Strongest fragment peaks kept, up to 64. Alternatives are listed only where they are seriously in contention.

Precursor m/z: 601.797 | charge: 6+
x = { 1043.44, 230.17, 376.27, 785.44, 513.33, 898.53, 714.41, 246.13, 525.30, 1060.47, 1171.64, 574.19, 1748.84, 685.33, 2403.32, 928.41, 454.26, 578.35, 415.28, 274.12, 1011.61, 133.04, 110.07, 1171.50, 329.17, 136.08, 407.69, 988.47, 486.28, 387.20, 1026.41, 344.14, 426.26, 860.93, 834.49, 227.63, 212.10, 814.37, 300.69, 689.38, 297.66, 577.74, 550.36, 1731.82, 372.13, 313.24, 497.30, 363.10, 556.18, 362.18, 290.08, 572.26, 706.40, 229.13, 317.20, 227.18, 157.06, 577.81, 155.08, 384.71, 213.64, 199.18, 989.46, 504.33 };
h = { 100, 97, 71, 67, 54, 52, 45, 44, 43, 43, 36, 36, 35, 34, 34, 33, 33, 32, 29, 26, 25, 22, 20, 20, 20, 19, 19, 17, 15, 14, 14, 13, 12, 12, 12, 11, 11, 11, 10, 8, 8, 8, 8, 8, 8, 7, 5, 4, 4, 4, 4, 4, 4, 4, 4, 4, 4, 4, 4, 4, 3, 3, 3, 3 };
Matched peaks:
376.27,y(1)
513.33,y(2)
300.69,y(3)++
714.41,y(4)
785.44,y(5)
898.53,y(6)
1011.61,y(7)
1171.64,y(8)
317.20,b(1)
454.26,b(2)
227.63,b(2)++
525.30,b(3)
685.33,b(4)
814.37,b(5)
407.69,b(5)++
928.41,b(6)
1043.44,b(7)
1171.50,b(8)
1748.84,b(11)
384.71,y(5)-NH3++
577.81,y(8)-NH3++
1026.41,b(7)-NH3
577.74,b(8)-NH3++
1731.82,b(11)-NH3
426.26,a(2)
497.30,a(3)
155.08,internal PG
199.18,internal LL-CO
212.10,internal PGG
227.18,internal LL
246.13,internal IC[+57.0215]-CO
274.12,internal IC[+57.0215]
290.08,internal C[+57.0215]E
363.10,internal C[+57.0215]SD
372.13,internal PGGC[+57.0215]
387.20,internal IC[+57.0215]L
415.28,internal GK[+229.1629]
574.19,internal PGGC[+57.0215]SD
578.35,internal YGK[+229.1629]
706.40,internal QYGK[+229.1629]
110.07,imm(H)
133.04,imm(C(cam))
136.08,imm(Y)
230.17,cleaved tag
ID: [+229.1629]-SHAC[+57.0215]ENDQYGK[+229.1629]PGGC[+57.0215]SDIC[+57.0215]LLANSHK[+229.1629] - 0.99
Modified residues: a TMT 6/10/11-plex tag on the N-terminus, carbamidomethylation on C4, a TMT 6/10/11-plex tag on K11, carbamidomethylation on C15, carbamidomethylation on C19 and a TMT 6/10/11-plex tag on K26 | Theoretical neutral mass: 3604.7430 Da | Share of listed intensity explained: 83% | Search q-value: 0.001 | Species: Homo sapiens | Precursor neutral mass: 3604.738 Da | Residues the ladder does not order: Y9-K11, P12-I18

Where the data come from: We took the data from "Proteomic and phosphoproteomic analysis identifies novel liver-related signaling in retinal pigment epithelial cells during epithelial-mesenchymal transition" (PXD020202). Origin (species): Homo sapiens. The sample: strain: hiPSC-derived retinal pigment epithelium (from IMR-90 fibroblast iPSCs); material: cells. Protease used: trypsin. Measured on Q Exactive. Fragment m/z values are singly charged equivalents where a charge could be assigned, and as recorded otherwise.